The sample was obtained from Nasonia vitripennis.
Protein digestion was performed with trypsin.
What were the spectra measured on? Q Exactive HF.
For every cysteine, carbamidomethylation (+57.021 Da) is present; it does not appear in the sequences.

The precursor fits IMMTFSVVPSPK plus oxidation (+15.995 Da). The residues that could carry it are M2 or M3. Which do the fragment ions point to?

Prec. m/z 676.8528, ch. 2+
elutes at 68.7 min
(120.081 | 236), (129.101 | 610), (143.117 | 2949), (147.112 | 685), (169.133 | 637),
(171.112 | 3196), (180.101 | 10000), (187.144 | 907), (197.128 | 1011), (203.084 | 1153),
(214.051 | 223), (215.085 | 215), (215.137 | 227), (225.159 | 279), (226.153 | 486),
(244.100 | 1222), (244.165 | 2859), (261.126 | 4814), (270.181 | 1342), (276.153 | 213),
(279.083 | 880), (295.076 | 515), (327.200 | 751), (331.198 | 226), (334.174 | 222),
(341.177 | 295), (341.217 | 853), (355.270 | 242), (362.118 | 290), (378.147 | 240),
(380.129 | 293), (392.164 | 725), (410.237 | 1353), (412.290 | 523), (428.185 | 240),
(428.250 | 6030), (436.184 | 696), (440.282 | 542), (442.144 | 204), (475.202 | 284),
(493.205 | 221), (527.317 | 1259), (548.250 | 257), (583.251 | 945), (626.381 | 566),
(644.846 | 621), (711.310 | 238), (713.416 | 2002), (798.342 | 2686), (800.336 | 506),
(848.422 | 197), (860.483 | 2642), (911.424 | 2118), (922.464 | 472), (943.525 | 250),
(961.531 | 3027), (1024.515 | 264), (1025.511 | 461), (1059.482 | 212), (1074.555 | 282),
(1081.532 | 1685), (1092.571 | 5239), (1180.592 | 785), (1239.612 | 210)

The peptide is IM[Oxidation]MTFSVVPSPK, with the modification on M2. A fit to b2+ at 261.126 and y10+ at 1092.571 is obtained with M2 and not with M3.

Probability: 99%
Annotated peaks: 428.250 -> y4+, 1092.571 -> y10+, 261.126 -> b2+, 961.531 -> y9+, 244.165 -> y2+, 860.483 -> y8+, 713.416 -> y7+, 410.237 -> y4-H2O+, 527.317 -> y5+, 197.128 -> b2-CH4SO+, 279.083 -> internal M[Oxidation]M, 392.164 -> b3+, 147.112 -> y1+, 644.846 -> p-CH4SO++, 129.101 -> y1-H2O+, 626.381 -> y6+, 226.153 -> y2-H2O+, 380.129 -> internal M[Oxidation]MT, 362.118 -> internal M[Oxidation]MT-H2O, 475.202 -> b4-H2O+, 1074.555 -> y10-H2O+, 943.525 -> y9-H2O+, 120.081 -> F immonium, 331.198 -> y3+, 334.174 -> internal FSV, 1239.612 -> y11+
Looks chimeric with: AVVGLISQFCEK, charge 2, m/z 675.86; its peaks: 171.112 -> b2+, 270.181 -> b3+, 276.153 -> y2+, 327.200 -> b4+, 436.184 -> y3+, 440.282 -> b5+, 583.251 -> y4+, 711.310 -> y5+, 798.342 -> y6+, 911.424 -> y7+, 1024.515 -> y8+, 1081.532 -> y9+, 1180.592 -> y10+